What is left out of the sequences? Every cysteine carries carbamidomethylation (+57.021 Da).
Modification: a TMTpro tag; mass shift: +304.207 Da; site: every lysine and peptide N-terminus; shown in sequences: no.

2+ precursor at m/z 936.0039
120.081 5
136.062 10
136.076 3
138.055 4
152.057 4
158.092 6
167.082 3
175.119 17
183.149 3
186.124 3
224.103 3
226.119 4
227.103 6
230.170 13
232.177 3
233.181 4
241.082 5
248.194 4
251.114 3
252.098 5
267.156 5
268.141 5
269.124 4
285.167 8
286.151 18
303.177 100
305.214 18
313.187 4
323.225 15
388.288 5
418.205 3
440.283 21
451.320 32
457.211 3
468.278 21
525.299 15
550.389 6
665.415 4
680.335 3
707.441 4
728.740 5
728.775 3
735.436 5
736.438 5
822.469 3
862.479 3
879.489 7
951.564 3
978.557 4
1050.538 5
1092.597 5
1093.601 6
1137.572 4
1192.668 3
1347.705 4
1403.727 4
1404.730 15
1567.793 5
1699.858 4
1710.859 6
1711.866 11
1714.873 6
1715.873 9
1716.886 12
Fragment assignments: 175.119 [y1 +R]; 303.177 [y2 +Q]; 418.205 [y3 +D]; 680.335 [y5 +VY]; 1403.727 [y13]; 468.278 [b1 +Y]; 525.299 [b2 +G]; 735.436 [b4 +PL]; 822.469 [b5 +S]; 879.489 [b6 +G]; 978.557 [b7 +V]; 1092.597 [b8 +N]; 158.092 [y1-NH3]; 285.167 [y2-H2O]; 286.151 [y2-NH3]; 440.283 [a1]; 707.441 [a4]; 313.187 [int VNV]; 136.076 [imm. Y]; 305.214 [intact tag]; 1093.601 [b8 M+1]
Candidate peptides:
1) YGPLSGVNVVYDQR (near certain)
Molecular formula: C78[13C]7H132N20[15N]2O25 | Calculated monoisotopic mass: 1869.9910 Da | Explained intensity: 51% | Cleavages seen: 11 of 13 | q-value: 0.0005 | From protein: Transformer-2 protein homolog alpha (Tra2a, Q6PFR5) | Location: 140-153 | Measured neutral mass: 1869.993 Da

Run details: The biological source of the sample is Mus musculus. Sample conditions: run type: fraction series; material: leukemia cells from xenograft; health: CRLF2-rearranged Ph-like B-cell acute lymphoblastic leukemia; treatment: ruxolitinib in vivo; extract: TiO2 phosphopeptide enrichment; mixed channels: ruxolitinib 0, 3, 7, 28, 56 days in two xenograft models; fraction: 2. Peptides were produced with trypsin as the protease. The instrument was Q Exactive HF, and the fragmentation method was HCD.